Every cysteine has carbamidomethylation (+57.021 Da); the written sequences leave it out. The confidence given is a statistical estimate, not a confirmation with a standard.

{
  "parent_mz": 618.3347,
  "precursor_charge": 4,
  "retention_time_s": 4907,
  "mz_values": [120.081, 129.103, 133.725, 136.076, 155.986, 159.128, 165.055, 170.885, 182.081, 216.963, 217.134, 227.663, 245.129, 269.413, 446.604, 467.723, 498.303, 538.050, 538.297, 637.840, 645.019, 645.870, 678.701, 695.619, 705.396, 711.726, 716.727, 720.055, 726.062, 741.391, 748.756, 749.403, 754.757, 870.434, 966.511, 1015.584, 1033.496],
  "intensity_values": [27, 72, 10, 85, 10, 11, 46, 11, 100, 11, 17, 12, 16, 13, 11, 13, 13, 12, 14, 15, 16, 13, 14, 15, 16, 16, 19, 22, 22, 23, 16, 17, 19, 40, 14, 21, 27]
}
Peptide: ERVINEEYKIWKKNTPFLY, probability 0.90
Mass error: +1.6 ppm | Intensity explained: 47% | Backbone bonds with an ion: 8 of 18 | Measured neutral mass: 2469.310 Da
Annotated peaks:
  120.081 imm. F
  136.076 imm. Y
  182.081 y1
  217.134 int(PF-CO)
  245.129 int(PF)
  498.303 b4
  637.840 b10 2+
  726.062 b17 3+
  741.391 b6
  870.434 b7
  966.511 b15 2+
  1033.496 b8

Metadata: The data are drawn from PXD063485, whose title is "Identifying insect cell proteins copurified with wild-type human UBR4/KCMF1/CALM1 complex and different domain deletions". Taxonomy: Trichoplusia ni. Experimental condition: strain: High Five cells; material: purified recombinant human UBR4/KCMF1/CALM1 complex with copurified insect proteins; extract: HisTrap affinity and size-exclusion purification. Enzymatic digestion was performed using Asp-N. Fragmentation was carried out by HCD, with Orbitrap Exploris 480 as the instrument.